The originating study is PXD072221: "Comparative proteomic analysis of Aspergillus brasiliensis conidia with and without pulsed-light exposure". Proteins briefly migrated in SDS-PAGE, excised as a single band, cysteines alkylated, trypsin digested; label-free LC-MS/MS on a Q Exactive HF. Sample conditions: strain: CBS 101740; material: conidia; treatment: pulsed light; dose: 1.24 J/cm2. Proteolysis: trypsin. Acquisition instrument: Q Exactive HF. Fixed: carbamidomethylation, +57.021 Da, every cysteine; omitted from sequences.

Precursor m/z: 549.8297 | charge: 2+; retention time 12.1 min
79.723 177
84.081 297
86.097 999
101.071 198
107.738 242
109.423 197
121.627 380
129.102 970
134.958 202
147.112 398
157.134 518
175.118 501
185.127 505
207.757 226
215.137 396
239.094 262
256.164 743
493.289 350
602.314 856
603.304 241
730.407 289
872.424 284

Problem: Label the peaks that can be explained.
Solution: {"y1 +K": 147.112, "y6": 602.314, "y7 +K": 730.407, "y10^2 +AAL": 493.289, "b2 +LA": 185.127, "b3 +A": 256.164, "y1-H2O": 129.102, "a2": 157.134, "immonium K-NH3": 84.081, "immonium L/I": 86.097}

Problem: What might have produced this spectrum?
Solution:
1. LAALKPGETAK [almost certain]

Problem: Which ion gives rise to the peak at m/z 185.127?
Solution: That peak, m/z 185.127, is b2: the first 2 residues (LA), charge 1+.

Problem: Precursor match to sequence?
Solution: From the calculated m/z, 549.8295, an error of +0.4 ppm follows.